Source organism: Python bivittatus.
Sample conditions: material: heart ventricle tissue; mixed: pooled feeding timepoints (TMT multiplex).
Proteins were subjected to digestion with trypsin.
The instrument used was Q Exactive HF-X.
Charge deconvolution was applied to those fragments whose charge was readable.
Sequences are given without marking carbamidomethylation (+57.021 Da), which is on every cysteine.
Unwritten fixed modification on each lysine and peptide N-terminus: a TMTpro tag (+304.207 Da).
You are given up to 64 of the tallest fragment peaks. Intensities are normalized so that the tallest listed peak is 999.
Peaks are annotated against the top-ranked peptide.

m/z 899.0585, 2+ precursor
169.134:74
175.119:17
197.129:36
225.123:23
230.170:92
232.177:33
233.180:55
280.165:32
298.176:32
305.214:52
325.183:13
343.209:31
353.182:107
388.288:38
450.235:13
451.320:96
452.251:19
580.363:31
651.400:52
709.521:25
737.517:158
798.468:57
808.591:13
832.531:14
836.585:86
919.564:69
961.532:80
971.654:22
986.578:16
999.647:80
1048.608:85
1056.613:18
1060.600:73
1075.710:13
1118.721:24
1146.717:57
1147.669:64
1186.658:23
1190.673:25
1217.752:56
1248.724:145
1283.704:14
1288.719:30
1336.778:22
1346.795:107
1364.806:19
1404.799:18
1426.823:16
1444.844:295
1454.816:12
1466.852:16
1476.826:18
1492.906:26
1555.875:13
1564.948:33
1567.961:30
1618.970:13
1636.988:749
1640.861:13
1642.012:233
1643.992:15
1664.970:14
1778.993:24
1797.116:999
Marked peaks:
451.320,y1 +K
580.363,y2 +E
651.400,y3 +A
798.468,y4 +F
961.532,y5 +Y
1060.600,y6 +V
737.517,b1 +K
836.585,b2 +V
999.647,b3 +Y
1146.717,b4 +F
1217.752,b5 +A
1346.795,b6 +E
709.521,a1
808.591,a2
971.654,a3
1118.721,a4
1797.116,precursor
305.214,intact tag
Potential peptides:
- KVYFAEK | confident, 99%
PTMs: only the fixed ones
Elemental formula: C67[13C]21H140N12[15N]6O20
Monoisotopic mass: 1796.1018 Da
Intensity explained: 43%
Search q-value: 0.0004
Order not fixed by the main ion series: none